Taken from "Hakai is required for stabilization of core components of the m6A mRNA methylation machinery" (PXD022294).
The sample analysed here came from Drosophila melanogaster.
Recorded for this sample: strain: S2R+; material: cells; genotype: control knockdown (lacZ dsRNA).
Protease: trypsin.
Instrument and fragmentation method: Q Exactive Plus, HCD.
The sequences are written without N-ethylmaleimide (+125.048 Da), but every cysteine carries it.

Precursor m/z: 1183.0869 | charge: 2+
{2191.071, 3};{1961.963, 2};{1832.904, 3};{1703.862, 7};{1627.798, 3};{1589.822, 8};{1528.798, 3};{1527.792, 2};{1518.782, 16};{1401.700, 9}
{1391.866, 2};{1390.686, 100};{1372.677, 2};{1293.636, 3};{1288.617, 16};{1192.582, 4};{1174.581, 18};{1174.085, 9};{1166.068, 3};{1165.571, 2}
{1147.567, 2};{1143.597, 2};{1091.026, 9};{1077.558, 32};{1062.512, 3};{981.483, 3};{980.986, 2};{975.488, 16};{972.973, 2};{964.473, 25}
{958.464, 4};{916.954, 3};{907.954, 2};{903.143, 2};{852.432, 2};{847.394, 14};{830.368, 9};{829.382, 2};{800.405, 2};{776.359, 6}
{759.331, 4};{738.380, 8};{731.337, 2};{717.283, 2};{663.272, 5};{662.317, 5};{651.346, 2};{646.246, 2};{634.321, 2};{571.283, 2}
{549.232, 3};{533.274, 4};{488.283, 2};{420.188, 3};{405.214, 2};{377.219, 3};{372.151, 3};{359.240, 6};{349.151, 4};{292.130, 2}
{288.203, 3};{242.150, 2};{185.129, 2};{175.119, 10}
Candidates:
* AIGYQENAKPTDLPESYEAIR	0.99
Modifications: none; Chemical formula: C104H161N27O36; Monoisotopic mass: 2364.1598 Da; Error: -0.2 ppm; Share of listed intensity explained: 91%; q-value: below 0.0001; Species: Drosophila melanogaster; Residues the ladder does not order: P14-E15
Assignments:
  175.119 y1 +R
  288.203 y2 +I
  359.240 y3 +A
  488.283 y4 +E
  651.346 y5 +Y
  738.380 y6 +S
  964.473 y8 +PE
  1077.558 y9 +L
  1192.582 y10 +D
  1293.636 y11 +T
  1390.686 y12 +P
  1518.782 y13 +K
  1589.822 y14 +A
  1703.862 y15 +N
  852.432 y15 2+
  1832.904 y16 +E
  916.954 y16 2+
  980.986 y17 2+ +Q
  1062.512 y18 2+ +Y
  1091.026 y19 2+ +G
  1147.567 y20 2+ +I
  185.129 b2 +AI
  242.150 b3 +G
  405.214 b4 +Y
  533.274 b5 +Q
  662.317 b6 +E
  776.359 b7 +N
  847.394 b8 +A
  975.488 b9 +K
  1288.617 b12 +PTD
  1401.700 b13 +L
  1627.798 b15 +PE
  2191.071 b20
  634.321 y5-NH3
  1372.677 y12-H2O
  907.954 y16-H2O 2+
  759.331 b7-NH3
  829.382 b8-H2O
  830.368 b8-NH3
  958.464 b9-NH3
  377.219 a4
  1174.085 precursor-H2O 2+
  1174.581 precursor-NH3 2+
  292.130 int YQ
  349.151 int GYQ
  372.151 int QEN
  981.483 y17 2+ M+1